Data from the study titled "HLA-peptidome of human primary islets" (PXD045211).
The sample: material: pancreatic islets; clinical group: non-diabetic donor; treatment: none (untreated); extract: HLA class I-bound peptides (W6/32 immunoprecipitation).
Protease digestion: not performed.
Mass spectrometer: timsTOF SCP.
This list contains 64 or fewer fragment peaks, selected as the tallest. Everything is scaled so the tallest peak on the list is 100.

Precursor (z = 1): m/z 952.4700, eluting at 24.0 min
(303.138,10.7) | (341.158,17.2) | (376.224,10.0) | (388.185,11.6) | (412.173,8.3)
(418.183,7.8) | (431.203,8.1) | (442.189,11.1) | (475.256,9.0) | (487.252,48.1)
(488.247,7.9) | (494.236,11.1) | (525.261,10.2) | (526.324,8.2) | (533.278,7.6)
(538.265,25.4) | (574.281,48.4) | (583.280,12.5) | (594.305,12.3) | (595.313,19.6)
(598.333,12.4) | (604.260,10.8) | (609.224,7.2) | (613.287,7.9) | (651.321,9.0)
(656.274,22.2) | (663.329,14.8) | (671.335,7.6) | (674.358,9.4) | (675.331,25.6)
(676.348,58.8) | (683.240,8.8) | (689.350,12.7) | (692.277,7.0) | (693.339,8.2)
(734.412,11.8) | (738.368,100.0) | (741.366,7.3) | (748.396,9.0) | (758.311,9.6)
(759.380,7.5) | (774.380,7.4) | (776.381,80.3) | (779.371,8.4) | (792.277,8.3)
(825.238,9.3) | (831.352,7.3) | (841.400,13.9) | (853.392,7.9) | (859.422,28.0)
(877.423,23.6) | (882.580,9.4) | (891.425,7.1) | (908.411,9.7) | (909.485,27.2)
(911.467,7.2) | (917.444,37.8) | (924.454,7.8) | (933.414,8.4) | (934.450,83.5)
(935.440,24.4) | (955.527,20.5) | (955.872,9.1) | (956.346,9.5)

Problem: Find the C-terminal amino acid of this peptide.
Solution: G, glycine.

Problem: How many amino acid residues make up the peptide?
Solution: Residue count: 10.

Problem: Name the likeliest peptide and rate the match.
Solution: VDSGKSTTTG
How sure: 99%

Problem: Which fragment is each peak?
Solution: [(388.185, "internal DSGK"), (487.252, "b5+"), (488.247, "b5+ 13C"), (574.281, "b6+"), (594.305, "y6+"), (651.321, "y7+"), (675.331, "b7+"), (738.368, "y8+"), (776.381, "b8+"), (853.392, "y9+"), (859.422, "b9-H2O+"), (877.423, "b9+"), (934.450, "precursor-H2O+"), (935.440, "precursor-NH3+")]